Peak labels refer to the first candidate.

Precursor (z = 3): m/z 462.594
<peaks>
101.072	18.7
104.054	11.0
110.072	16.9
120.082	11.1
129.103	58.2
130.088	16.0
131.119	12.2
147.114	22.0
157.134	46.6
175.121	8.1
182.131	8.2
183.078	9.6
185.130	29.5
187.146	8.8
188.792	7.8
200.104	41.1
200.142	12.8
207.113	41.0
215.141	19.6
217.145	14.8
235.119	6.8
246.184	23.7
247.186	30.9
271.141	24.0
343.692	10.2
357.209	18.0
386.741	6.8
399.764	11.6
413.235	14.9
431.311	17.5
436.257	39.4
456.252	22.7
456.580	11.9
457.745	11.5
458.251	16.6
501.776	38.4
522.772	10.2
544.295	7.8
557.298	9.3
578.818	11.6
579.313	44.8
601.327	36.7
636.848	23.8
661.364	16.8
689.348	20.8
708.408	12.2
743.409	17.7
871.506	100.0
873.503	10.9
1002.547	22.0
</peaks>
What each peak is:
147.114  y(1)+
431.311  y(3)+
661.364  y(5)+
871.506  y(7)+
436.257  y(7)++
1002.547  y(8)+
501.776  y(8)++
601.327  y(10)++
636.848  y(11)++
185.130  b(2)+
129.103  y(1)-H2O+
130.088  y(1)-NH3+
557.298  y(9)-NH3++
157.134  a(2)+
200.104  internal AQ
271.141  internal AAQ
101.072  immonium Q
104.054  immonium M
Putative peptide: LAAQMPLDDKRK
Conf.: confident
Other candidates: none
Formula: C59H104N18O18S
Matched intensity: 54%
Bond coverage: 7 of 11
Precursor neutral mass: 1384.760 Da

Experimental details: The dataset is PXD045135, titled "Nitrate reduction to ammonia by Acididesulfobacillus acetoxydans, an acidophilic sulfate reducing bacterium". The biological material was derived from Acididesulfobacillus acetoxydans. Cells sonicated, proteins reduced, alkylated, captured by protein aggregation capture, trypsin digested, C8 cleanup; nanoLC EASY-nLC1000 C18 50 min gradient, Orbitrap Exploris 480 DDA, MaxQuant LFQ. Sample conditions: strain: DSM 29876; material: cells; medium: anoxic basal medium with glycerol and yeast extract; time: mid-exponential phase; treatment: sulfate as electron acceptor (20 mM sulfate). The peptides result from digestion with trypsin. Peptides were fragmented with HCD and the spectra were recorded on Orbitrap Exploris 480.